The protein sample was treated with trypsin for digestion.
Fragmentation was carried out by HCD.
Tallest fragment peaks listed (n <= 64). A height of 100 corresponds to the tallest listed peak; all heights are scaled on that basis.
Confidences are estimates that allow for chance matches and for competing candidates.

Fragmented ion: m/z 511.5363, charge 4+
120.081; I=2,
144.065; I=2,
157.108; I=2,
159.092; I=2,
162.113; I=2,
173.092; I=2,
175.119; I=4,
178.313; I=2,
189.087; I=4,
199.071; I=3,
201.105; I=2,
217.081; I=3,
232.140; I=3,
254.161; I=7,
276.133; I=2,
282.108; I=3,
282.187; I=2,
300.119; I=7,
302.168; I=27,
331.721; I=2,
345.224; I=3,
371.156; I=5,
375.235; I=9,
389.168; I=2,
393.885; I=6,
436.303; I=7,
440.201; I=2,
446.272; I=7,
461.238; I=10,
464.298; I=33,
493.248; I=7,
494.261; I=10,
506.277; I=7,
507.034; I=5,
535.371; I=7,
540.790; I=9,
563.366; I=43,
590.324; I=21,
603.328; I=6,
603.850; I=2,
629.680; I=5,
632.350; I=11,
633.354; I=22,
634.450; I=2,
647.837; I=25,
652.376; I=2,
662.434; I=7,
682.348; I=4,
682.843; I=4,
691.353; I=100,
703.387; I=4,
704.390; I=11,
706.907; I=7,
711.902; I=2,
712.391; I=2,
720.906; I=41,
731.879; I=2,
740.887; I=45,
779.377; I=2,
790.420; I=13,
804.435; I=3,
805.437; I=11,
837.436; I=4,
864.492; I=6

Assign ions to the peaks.
y1-H2O+ = 157.108 | y1+ = 175.119 | b2+ = 254.161 | b5++ = 282.187 | y5++ = 302.168 | b6++ = 331.721 | y3+ = 375.235 | int. SDVS = 389.168 | y10+++ = 393.885 | a4+ = 436.303 | y12+++ = 461.238 | b4+ = 464.298 | y13+++ = 494.261 | y4+ = 506.277 | p-H2O++++ = 507.034 | a5+ = 535.371 | y9++ = 540.790 | b5+ = 563.366 | y10++ = 590.324 | y5+ = 603.328 | b11++ = 603.850 | y17+++ = 629.680 | y11++ = 647.837 | b12++ = 652.376 | b6+ = 662.434 | y12-H2O++ = 682.348 | y12-NH3++ = 682.843 | y12++ = 691.353 | b13-H2O++ = 711.902 | b13-NH3++ = 712.391 | b13++ = 720.906 | y13-H2O++ = 731.879 | y13++ = 740.887 | y14++ = 790.420 | y7+ = 837.436 | b8+ = 864.492

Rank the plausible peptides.
RPPIVVSDVSRPHPMTVR
Certainty: 99%
Runners-up: none

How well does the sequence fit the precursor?
The calculated m/z is 511.5375, so the error is -2.3 ppm.